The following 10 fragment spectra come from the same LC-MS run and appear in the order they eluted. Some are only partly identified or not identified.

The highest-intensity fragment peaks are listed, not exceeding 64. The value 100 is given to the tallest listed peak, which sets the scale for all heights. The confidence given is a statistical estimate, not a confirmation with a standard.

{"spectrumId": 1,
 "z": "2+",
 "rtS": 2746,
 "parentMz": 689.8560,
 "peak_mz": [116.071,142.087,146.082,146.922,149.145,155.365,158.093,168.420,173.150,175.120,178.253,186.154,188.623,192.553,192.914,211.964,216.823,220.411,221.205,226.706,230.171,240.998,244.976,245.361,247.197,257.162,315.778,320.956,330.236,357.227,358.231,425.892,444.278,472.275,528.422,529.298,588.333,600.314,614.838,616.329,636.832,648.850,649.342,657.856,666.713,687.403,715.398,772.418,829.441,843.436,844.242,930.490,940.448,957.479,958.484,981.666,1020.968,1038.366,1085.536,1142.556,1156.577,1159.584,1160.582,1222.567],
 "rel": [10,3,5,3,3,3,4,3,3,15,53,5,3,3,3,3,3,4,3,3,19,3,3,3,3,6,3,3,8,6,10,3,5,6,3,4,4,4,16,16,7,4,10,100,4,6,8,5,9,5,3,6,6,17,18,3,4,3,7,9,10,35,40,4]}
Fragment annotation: 175.120 -> y1; 358.231 -> b1; 472.275 -> b2; 529.298 -> b3; 616.329 -> b4; 715.398 -> b5; 772.418 -> b6; 829.441 -> b7; 958.484 -> b8; 158.093 -> y1-NH3; 257.162 -> y2-NH3; 357.227 -> y3-CH4SO; 600.314 -> y6-CH4SO; 843.436 -> y9-CH4SO; 957.479 -> y10-CH4SO; 330.236 -> a1; 444.278 -> a2; 588.333 -> a4; 687.403 -> a5; 930.490 -> a8; 657.856 -> prec-CH4SO^2; 230.171 -> whole tag
Possible sequences:
1. [TMT6plex]-QNGSVGGEM[Oxidation]VR [high]
Formula: C52[13C]4H96N17[15N]O20S
Observed mass: 1377.697 Da

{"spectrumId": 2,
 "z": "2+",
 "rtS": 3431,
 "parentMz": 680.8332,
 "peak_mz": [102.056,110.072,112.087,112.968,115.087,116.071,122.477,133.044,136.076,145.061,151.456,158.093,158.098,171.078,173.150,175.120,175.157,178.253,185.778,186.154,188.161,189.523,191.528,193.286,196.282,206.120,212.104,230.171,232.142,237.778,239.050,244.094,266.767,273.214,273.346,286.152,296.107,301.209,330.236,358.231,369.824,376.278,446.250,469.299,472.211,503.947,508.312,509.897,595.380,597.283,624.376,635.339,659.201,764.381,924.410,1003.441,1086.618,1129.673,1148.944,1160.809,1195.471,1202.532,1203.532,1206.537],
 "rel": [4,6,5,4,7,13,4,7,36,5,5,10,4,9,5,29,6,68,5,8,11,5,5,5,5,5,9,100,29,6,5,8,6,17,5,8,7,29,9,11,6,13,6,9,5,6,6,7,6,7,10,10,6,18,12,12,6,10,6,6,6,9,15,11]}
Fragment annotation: 175.120 -> y1; 597.283 -> y4; 1003.441 -> y7; 358.231 -> b1; 635.339 -> b3; 764.381 -> b4; 924.410 -> b5; 158.093 -> y1-NH3; 330.236 -> a1; 102.056 -> Imm-E; 112.087 -> Imm-R-NH3; 133.044 -> Imm-C(cam); 136.076 -> Imm-Y; 230.171 -> whole tag
Possible sequences:
1. [TMT6plex]-QYNEC[Carbamidomethyl]YVR [medium]
Observed mass: 1359.652 Da

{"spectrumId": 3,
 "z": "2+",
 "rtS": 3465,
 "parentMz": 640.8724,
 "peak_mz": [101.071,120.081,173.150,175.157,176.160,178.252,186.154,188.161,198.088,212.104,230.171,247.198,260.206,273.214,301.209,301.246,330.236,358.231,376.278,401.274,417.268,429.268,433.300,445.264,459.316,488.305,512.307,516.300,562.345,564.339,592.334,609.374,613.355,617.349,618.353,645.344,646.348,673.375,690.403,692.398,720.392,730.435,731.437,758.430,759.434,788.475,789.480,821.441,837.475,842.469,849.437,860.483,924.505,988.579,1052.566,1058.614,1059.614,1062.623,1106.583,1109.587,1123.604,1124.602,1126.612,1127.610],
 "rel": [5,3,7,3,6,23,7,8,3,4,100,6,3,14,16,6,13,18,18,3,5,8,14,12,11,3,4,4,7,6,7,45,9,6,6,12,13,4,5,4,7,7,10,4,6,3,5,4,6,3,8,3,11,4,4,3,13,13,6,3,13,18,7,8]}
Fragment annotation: 376.278 -> y1; 301.209 -> b1; 429.268 -> b2; 516.300 -> b3; 645.344 -> b4; 758.430 -> b5; 459.316 -> y2-CH4SO; 788.475 -> y5-CH4SO; 273.214 -> a1; 401.274 -> a2; 488.305 -> a3; 617.349 -> a4; 730.435 -> a5; 101.071 -> Imm-Q; 230.171 -> whole tag
Possible sequences:
1. [TMT6plex]-AQSEIM[Oxidation]K[TMT6plex] [fairly high]
Formula: C49[13C]8H99N11[15N]2O17S
Observed mass: 1279.730 Da
Probable second peptide in the scan: [TMT6plex]-QSFQEGK[TMT6plex], charge 2, m/z 641.37; its peaks: 433.300 -> y2; 445.264 -> b2; 562.345 -> y3; 592.334 -> b3; 690.403 -> y4; 720.392 -> b4; 837.475 -> y5; 849.437 -> b5; 924.505 -> y6

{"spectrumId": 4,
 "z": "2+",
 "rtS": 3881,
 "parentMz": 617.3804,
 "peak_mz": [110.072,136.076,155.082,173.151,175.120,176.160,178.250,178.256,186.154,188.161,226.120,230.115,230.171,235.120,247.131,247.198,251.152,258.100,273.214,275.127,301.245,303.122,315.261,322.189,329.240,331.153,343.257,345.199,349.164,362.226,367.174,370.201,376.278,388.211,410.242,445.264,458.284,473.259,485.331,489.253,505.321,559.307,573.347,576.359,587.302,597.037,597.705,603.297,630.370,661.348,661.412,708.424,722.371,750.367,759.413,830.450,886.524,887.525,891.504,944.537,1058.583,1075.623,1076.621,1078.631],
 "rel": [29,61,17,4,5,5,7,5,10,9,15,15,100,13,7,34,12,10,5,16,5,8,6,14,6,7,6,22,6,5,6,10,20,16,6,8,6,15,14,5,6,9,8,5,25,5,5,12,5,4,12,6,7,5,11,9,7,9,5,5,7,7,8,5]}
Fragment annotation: nothing assigned
Possible sequences: unassigned
Observed mass: 1232.746 Da

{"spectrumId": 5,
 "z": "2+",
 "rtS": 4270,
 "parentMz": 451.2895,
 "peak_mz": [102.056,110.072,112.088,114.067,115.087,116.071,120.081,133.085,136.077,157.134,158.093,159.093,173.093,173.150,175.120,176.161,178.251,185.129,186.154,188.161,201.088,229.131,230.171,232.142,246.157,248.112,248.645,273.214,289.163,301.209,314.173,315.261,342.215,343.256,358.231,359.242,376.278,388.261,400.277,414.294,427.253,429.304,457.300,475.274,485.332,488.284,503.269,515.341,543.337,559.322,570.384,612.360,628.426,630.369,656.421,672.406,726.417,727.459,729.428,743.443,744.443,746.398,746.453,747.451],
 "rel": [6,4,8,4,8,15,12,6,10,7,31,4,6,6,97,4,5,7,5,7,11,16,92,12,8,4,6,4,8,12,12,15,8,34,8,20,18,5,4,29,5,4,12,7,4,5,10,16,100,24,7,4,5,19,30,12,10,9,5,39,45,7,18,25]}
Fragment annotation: nothing assigned
Possible sequences: no reliable match
Observed mass: 900.564 Da

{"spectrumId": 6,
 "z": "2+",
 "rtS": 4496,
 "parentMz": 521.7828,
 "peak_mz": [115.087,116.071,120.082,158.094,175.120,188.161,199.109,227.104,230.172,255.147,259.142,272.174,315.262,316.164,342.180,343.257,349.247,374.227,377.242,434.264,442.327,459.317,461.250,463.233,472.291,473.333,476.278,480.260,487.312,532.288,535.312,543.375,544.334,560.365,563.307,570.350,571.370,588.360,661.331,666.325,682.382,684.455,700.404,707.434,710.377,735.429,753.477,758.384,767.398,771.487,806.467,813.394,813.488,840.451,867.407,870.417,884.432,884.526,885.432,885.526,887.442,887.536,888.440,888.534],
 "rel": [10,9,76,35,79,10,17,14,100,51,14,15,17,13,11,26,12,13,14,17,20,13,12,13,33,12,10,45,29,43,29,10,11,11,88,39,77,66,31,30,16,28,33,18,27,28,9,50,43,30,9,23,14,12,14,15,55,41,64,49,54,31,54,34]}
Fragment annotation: 175.120 -> y1; 480.260 -> y4; 476.278 -> b2; 563.307 -> b3; 710.377 -> b4; 158.094 -> y1-NH3; 316.164 -> y3-NH3; 463.233 -> y4-NH3; 535.312 -> a3; 682.382 -> a4; 120.082 -> Imm-F; 230.172 -> whole tag
Possible sequences:
1. [TMT6plex]-VM[Oxidation]SFSAR [very low]
Observed mass: 1041.551 Da

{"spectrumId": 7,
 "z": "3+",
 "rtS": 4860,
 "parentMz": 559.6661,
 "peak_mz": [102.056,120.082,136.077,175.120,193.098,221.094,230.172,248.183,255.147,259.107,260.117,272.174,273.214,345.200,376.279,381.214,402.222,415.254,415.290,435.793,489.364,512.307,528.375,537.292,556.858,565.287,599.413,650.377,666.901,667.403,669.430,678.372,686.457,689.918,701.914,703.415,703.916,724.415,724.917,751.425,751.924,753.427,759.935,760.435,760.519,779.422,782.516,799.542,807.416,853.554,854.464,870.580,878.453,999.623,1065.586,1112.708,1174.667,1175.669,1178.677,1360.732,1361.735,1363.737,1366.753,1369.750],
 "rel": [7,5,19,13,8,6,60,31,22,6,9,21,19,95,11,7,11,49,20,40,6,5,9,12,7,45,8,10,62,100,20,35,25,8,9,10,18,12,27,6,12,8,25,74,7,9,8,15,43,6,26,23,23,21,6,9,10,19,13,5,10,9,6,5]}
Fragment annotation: nothing assigned
Possible sequences: no confident match
Observed mass: 1675.976 Da

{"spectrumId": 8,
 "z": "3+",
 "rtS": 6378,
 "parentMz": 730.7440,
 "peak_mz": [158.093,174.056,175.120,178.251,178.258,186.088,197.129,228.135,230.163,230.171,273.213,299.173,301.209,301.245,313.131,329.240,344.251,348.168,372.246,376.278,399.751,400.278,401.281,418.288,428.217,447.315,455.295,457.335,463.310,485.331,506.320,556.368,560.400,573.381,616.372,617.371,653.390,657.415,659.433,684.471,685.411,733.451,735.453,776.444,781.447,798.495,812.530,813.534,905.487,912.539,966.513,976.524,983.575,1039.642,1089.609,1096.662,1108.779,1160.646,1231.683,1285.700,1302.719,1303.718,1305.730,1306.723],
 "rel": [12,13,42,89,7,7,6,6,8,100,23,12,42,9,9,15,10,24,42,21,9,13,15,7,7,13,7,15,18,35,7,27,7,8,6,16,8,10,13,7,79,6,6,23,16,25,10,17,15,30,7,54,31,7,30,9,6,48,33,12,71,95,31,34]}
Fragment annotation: nothing assigned
Possible sequences: no peptide assigned
Observed mass: 2189.210 Da

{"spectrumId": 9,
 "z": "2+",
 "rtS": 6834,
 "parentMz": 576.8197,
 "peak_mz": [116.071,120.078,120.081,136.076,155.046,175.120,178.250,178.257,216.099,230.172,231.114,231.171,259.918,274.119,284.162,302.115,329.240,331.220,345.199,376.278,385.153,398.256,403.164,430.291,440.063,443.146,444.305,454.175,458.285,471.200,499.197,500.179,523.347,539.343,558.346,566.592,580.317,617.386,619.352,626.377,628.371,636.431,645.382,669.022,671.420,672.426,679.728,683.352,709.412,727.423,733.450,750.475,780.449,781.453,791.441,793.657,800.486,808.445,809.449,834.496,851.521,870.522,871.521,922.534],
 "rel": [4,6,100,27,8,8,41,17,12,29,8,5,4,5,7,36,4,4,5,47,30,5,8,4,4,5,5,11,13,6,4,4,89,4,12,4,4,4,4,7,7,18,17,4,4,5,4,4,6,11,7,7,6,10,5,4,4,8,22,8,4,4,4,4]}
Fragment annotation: nothing assigned
Possible sequences: no peptide assigned
Observed mass: 1151.625 Da

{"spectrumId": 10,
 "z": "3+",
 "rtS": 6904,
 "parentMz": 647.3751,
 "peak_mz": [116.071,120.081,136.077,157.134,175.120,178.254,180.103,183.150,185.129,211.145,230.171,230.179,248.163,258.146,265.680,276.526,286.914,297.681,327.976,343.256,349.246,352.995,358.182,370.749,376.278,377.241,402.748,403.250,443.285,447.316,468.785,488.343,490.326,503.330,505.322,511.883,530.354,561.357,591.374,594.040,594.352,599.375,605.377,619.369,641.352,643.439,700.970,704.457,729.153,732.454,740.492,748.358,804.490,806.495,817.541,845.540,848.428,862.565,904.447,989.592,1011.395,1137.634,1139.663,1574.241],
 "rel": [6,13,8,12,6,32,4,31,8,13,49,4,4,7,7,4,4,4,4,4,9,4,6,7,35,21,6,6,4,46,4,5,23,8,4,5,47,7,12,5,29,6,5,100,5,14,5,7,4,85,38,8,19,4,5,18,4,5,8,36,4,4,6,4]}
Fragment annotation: nothing assigned
Possible sequences: not identified
Observed mass: 1939.103 Da

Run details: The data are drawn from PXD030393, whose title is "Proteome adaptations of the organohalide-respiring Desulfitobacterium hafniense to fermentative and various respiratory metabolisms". The sample material stems from Desulfitobacterium hafniense DCB-2. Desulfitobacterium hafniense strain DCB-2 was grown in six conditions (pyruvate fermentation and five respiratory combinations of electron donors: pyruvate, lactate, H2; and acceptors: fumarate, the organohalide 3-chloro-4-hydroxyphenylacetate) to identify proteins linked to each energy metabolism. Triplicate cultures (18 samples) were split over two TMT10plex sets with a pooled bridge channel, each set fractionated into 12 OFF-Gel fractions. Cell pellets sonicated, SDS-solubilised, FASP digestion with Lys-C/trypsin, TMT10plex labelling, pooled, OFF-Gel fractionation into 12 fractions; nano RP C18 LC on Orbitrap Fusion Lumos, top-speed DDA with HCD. Sample details: strain: DCB-2; material: cells; extract: OFF-Gel peptide fraction; fraction: 07. enzyme=trypsin. Run on Orbitrap Fusion Lumos, fragmented with HCD.